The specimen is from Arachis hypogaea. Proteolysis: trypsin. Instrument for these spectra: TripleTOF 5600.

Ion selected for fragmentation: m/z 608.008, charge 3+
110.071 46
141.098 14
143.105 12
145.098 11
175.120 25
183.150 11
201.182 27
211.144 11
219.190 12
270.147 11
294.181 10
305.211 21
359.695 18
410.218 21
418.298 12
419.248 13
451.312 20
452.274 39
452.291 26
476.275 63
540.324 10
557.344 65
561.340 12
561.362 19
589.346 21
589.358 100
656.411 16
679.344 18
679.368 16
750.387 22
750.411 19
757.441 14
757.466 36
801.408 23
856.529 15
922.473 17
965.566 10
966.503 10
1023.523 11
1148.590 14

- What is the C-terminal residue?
  Arginine (R).

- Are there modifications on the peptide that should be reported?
  Yes, report an iTRAQ 8-plex tag on the N-terminus.

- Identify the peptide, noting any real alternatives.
  (+304.21)-FHETFVTVPATIR
Match confidence: confident, 99%

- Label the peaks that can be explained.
  110.071: H immonium
175.120: y1
270.147: internal PAT
305.211: cleaved tag
359.695: b3++
410.218: b4++
452.274: b1
540.324: y5-NH3
557.344: y5
561.340: a2
589.346: b2
656.411: y6
757.466: y7
801.408: b4-H2O
856.529: y8
966.503: b5
1148.590: b7-H2O

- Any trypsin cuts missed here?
  None were missed.

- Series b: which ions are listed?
  b1, b2, b3, b4 and b5.